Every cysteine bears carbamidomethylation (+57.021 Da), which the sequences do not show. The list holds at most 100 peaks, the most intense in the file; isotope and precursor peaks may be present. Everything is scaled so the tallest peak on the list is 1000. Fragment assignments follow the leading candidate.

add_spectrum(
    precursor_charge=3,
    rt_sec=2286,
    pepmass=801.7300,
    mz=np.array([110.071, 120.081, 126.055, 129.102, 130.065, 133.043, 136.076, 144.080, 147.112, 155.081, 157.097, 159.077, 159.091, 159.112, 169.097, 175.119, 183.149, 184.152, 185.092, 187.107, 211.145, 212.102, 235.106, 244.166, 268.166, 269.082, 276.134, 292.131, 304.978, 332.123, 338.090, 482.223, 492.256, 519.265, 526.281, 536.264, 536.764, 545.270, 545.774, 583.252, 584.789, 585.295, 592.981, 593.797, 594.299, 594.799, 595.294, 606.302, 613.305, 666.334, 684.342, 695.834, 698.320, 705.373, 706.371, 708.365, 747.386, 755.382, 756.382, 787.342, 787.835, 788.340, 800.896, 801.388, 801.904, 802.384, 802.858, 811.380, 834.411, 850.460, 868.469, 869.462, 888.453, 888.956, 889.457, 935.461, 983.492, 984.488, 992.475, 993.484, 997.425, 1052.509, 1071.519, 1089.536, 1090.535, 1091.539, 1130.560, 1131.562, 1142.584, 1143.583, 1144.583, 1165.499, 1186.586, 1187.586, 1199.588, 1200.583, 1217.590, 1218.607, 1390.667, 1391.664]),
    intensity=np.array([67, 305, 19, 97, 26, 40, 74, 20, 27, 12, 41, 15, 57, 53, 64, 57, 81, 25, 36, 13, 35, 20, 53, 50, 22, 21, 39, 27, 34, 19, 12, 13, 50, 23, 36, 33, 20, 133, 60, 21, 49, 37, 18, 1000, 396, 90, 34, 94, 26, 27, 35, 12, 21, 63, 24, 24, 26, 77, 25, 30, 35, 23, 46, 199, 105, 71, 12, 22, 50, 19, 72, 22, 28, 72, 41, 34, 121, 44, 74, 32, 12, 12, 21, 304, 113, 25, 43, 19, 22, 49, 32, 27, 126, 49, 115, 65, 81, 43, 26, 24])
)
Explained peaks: y1 +R at 175.119; y4 +ALC at 519.265; y5 +S at 606.302; y6 +V at 705.373; y7 +E at 834.411; y8 +T at 935.461; y9 +G at 992.475; y10 +P at 1089.536; y10²⁺ at 545.270; y11 +P at 1186.586; y11²⁺ at 593.797; b2 +FQ at 276.134; b4 +LH at 526.281; b5 +S at 613.305; b6 +A at 684.342; b7 +A at 755.382; b8 +L at 868.469; b9 +D at 983.492; b9²⁺ at 492.256; b10 +F at 1130.560; b11 +S at 1217.590; y10-H2O at 1071.519; y10-H2O²⁺ at 536.264; y11-H2O²⁺ at 584.789; b6-H2O at 666.334; b8-H2O at 850.460; b11-H2O at 1199.588; PG internal at 155.081; SP-CO internal at 157.097; SA internal at 159.077; VS-CO internal at 159.112; VS-H2O internal at 169.097; SP internal at 185.092; VS internal at 187.107; FS internal at 235.106; PPGTE internal at 482.223; imm(H) at 110.071; imm(F) at 120.081; imm(C(cam)) at 133.043; y10-H2O²⁺ iso1 at 536.764; y10²⁺ iso1 at 545.774; y11-H2O²⁺ iso1 at 585.295; y11²⁺ iso1 at 594.299; y11²⁺ iso2 at 594.799; y6 iso1 at 706.371; b7 iso1 at 756.382; b9 iso1 at 984.488; y9 iso1 at 993.484; y10 iso1 at 1090.535; y10 iso2 at 1091.539; b10 iso1 at 1131.562; y11 iso1 at 1187.586; b11-H2O iso1 at 1200.583
Putative peptide: FQLHSAALDFSPPGTEVSALCR
Confidence: 99%
Mass error: -0.3 ppm; Explained intensity: 72%; Bond coverage: 17 of 21; Source protein: C-type lectin domain family 14 member A (CLEC14A, Q86T13); Protein positions: 196-217; Protein's organism: Homo sapiens; Stretches of unproven order: F1-Q2, L3-H4, A19-C21

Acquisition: This sample is of Homo sapiens origin. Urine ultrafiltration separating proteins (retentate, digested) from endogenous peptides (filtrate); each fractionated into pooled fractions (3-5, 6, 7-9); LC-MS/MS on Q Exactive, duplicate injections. Sample details: material: urine; clinical group: healthy; extract: protein fraction (ultrafiltration retentate, digested); fraction: fraction 6; method: LC-MS/MS, Q Exactive. Precursor fragmentation: HCD.